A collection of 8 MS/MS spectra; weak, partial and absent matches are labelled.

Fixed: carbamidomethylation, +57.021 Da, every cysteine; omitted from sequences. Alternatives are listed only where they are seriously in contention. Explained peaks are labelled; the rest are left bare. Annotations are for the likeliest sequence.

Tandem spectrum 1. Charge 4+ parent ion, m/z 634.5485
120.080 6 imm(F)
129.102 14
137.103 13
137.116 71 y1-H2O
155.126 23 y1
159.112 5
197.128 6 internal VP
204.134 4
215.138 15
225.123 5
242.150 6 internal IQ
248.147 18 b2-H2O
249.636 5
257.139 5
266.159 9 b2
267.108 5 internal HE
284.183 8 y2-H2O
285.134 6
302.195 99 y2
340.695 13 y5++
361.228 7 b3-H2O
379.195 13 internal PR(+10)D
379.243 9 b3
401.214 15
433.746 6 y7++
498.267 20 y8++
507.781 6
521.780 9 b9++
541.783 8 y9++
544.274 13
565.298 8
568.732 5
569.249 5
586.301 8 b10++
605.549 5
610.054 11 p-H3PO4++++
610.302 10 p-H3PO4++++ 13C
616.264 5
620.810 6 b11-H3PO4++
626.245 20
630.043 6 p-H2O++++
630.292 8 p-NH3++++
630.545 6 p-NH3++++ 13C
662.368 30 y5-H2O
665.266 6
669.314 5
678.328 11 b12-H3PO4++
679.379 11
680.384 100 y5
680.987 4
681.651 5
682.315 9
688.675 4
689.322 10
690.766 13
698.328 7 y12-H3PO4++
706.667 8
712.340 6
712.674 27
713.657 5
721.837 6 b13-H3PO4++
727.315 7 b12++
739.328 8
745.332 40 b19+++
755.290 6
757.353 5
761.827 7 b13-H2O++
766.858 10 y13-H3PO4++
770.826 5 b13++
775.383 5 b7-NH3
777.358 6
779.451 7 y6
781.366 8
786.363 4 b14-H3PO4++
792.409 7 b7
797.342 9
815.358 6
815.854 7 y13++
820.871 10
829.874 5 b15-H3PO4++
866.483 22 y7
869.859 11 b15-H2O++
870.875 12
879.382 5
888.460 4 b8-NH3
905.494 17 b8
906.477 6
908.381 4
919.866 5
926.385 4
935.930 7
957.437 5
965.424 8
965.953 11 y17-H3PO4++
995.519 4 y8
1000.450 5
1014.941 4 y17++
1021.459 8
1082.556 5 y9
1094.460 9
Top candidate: K(+8)EIQNGNLHES(ph)DSESVPR(+10)DFK(+8) - 0.99
Taxon: Homo sapiens

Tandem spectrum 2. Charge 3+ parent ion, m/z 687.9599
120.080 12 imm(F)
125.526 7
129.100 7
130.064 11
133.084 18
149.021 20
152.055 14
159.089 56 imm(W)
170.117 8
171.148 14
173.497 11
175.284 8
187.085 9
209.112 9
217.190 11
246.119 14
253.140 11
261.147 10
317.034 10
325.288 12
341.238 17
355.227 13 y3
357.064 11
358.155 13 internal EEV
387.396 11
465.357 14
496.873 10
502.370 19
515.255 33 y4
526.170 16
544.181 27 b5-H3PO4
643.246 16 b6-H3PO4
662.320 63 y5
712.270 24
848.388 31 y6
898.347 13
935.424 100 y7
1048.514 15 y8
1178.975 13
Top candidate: (ac)-S(ph)SSEEVSWISWFCGLR(+10) - 0.35; alternatively (ac)-SSS(ph)EEVSWISWFCGLR(+10) - 0.30; alternatively (ac)-SS(ph)SEEVSWISWFCGLR(+10) - 0.30
The fragments leave the site open.
Taxon: Homo sapiens

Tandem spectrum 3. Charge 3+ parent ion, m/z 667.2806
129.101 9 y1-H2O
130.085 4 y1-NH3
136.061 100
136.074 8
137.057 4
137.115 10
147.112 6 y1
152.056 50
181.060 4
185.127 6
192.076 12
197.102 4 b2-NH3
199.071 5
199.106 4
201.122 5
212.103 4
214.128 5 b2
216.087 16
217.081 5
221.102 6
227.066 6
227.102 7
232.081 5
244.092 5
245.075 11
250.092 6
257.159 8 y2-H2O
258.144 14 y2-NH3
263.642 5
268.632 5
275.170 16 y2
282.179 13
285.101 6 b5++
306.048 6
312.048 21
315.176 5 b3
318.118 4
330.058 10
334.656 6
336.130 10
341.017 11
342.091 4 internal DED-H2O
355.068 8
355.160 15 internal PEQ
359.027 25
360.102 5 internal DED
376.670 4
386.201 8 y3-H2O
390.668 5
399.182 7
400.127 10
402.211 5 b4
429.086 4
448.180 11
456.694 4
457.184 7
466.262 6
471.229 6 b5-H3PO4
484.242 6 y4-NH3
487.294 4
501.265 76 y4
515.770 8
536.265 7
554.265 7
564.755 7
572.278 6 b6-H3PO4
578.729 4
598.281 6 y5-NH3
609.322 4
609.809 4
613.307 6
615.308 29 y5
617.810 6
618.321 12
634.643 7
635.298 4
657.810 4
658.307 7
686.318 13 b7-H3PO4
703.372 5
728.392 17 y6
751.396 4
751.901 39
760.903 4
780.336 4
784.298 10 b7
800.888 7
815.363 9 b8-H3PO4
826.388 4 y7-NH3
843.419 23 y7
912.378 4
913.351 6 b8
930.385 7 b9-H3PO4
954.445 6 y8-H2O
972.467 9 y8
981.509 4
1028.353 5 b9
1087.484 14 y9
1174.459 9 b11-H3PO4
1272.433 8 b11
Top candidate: GRTSS(ph)TNEDEDLNPEQK - 0.75; alternatively GRTSST(ph)NEDEDLNPEQK - 0.10; alternatively GRTS(ph)STNEDEDLNPEQK - 0.10
The fragments leave the site open.
Taxon: Homo sapiens

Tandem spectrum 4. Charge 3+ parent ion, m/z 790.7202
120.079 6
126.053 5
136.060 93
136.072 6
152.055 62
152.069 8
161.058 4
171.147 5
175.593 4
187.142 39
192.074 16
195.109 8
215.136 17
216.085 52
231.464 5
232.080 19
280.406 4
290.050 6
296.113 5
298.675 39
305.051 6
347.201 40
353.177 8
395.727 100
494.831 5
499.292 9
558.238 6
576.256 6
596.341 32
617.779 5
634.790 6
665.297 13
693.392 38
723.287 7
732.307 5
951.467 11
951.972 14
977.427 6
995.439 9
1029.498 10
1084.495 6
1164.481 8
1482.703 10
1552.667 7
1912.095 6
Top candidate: no confident match

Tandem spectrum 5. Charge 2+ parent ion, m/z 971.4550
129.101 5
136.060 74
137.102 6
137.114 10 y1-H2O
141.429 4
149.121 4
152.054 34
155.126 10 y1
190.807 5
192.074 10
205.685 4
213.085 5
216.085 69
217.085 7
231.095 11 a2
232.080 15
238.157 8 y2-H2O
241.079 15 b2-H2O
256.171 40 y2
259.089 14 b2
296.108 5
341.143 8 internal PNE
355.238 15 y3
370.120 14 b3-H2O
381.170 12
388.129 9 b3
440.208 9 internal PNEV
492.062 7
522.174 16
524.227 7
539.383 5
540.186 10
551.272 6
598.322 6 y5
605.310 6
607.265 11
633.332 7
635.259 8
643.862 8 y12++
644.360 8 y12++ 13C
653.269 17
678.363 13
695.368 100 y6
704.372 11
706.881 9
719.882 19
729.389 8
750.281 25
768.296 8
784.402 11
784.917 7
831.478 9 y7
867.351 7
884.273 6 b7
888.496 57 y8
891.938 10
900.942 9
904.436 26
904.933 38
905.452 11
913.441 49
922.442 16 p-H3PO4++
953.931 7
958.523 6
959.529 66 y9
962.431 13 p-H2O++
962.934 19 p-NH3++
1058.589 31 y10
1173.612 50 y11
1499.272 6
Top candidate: EEETS(ph)IDVAGK(+8)PNEVTK(+8) - 0.70; alternatively EEET(ph)SIDVAGK(+8)PNEVTK(+8) - 0.30
The fragments leave the site open.
Taxon: Homo sapiens

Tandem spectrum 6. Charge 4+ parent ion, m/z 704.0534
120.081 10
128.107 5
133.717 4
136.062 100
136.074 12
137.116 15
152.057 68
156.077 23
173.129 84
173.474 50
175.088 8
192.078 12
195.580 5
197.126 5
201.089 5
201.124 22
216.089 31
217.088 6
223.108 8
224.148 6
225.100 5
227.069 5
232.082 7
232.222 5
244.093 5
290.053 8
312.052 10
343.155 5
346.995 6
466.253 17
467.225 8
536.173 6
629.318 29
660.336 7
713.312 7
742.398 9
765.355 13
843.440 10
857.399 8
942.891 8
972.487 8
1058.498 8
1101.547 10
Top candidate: no peptide assigned

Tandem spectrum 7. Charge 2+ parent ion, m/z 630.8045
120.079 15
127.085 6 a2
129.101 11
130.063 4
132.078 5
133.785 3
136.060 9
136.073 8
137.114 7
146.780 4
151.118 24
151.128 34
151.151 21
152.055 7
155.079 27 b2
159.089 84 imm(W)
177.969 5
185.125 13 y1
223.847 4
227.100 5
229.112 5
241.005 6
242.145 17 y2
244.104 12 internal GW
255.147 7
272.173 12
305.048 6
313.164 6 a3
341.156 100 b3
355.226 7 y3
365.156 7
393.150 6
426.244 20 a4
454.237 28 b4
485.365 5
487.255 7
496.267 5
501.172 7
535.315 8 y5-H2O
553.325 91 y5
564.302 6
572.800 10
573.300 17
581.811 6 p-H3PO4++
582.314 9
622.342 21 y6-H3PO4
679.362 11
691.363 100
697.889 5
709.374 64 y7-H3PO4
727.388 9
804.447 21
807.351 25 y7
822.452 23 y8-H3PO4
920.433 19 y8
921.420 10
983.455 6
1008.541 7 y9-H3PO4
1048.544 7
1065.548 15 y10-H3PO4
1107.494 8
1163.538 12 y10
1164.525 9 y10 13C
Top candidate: PGWLSS(ph)PTLGR(+10) - 0.98
Taxon: Homo sapiens

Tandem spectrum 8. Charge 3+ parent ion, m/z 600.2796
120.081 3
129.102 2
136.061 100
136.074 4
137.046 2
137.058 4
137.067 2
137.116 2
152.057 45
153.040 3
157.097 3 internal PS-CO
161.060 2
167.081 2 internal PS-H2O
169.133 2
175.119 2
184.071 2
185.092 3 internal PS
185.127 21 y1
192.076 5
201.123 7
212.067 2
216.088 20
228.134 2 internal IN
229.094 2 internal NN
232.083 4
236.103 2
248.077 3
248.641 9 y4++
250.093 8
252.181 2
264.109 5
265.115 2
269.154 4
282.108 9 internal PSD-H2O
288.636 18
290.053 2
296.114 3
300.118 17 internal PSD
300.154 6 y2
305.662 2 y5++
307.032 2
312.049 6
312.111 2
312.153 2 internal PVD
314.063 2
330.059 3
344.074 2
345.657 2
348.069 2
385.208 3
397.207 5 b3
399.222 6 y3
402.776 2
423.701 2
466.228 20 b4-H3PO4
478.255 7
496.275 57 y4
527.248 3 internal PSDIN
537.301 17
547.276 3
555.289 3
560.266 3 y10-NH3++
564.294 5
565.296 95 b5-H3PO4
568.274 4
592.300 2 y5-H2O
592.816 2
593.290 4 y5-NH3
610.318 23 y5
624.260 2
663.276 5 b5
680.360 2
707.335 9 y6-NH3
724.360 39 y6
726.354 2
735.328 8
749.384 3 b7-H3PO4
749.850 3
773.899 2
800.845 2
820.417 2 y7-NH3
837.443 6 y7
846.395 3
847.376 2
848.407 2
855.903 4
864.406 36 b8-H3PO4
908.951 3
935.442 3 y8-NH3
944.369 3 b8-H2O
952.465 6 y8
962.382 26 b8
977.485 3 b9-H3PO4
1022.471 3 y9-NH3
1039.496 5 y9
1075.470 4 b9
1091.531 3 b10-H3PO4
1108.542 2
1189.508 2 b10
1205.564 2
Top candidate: R(+10)TES(ph)VPSDINNPVDR(+10) - 0.98
Taxon: Homo sapiens

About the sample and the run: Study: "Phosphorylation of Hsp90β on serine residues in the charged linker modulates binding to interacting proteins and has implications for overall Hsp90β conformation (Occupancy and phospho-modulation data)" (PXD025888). The sample comes from Homo sapiens. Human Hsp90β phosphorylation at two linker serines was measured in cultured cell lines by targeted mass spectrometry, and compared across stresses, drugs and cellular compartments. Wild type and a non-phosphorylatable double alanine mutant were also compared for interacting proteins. For these measurements the instrument was Orbitrap Fusion.